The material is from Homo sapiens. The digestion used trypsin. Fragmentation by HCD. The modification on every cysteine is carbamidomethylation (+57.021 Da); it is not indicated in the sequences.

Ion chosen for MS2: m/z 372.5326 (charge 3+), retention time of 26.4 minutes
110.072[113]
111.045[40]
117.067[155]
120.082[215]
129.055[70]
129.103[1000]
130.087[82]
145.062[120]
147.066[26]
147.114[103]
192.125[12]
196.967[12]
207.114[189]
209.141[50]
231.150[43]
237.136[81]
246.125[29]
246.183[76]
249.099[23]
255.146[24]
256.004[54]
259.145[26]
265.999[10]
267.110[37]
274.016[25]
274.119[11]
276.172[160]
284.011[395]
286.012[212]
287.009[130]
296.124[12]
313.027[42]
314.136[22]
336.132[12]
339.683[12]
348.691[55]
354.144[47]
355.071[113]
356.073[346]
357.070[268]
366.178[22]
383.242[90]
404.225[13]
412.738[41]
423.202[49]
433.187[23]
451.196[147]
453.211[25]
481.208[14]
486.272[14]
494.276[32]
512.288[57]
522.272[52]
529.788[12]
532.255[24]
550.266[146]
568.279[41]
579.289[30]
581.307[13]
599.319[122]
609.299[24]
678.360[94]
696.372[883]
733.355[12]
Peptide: GSFKPSEHVK
Confidence in the match: 99%
Molecular formula: C50H78N14O15; Theoretical neutral mass: 1114.5771 Da; Error: -1.0 ppm; Intensity explained: 59%; Cleavages seen: 9 of 9; Protein: Interleukin-4 receptor subunit alpha (IL4R, P24394); Taxon: Homo sapiens; Measured neutral mass: 1114.576 Da
Fragment assignments:
immonium H 110.072
a2 117.067
immonium F 120.082
y1-H2O 129.103
y1-NH3 130.087
b2 145.062
y1 147.114
y3++ 192.125
y2 246.183
b5++ 259.145
b3-H2O 274.119
int(PSE-H2O) 296.124
int(PSE) 314.136
int(SEH-H2O) 336.132
y6-H2O++ 339.683
y6++ 348.691
int(SEH) 354.144
int(EHV) 366.178
y3 383.242
y7-NH3++ 404.225
y7++ 412.738
int(PSEH) 451.196
int(SEHV) 453.211
y8++ 486.272
y4-H2O 494.276
y4 512.288
y9++ 529.788
int(PSEHV) 550.266
y5-H2O 581.307
y5 599.319
y6-H2O 678.360
y6 696.372
b7 733.355